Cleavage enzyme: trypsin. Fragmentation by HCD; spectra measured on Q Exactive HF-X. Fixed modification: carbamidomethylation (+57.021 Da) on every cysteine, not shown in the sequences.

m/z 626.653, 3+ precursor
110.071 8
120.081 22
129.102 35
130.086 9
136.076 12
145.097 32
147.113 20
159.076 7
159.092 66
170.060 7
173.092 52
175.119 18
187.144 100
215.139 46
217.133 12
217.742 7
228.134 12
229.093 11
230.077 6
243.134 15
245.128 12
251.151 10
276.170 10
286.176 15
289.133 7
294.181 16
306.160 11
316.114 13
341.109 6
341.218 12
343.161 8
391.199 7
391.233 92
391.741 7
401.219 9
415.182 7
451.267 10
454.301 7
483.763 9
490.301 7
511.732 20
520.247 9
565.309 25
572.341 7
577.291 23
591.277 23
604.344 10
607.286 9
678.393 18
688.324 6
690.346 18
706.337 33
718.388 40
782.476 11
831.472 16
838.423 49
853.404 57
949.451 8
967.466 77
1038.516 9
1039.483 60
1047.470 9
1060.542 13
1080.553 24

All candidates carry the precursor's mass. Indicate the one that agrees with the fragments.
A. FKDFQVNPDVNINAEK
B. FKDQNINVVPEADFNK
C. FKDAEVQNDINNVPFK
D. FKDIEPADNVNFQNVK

Choice C, FKDAEVQNDINNVPFK. Series b and y, matched ions: 3 for A, 3 for B, 13 for C and 3 for D.

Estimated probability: 99%
Peak labels: 120.081 immonium F, 129.102 y1-H2O, 130.086 y1-NH3, 147.113 y1, 276.170 b2, 294.181 y2, 316.114 DAE internal, 343.161 NDI internal, 391.199 b3, 391.233 y3, 415.182 DAEV internal, 490.301 y4, 591.277 b5, 604.344 y5, 690.346 b6, 718.388 y6, 831.472 y7, 1047.470 b9, 1060.542 y9
Further peaks fit a co-eluting peptide: TAIECINYLR [z=2] - 173.092 b2, 175.119 y1, 286.176 b3, 451.267 y3, 565.309 y4, 678.393 y5, 838.423 y6, 967.466 y7, 1080.553 y8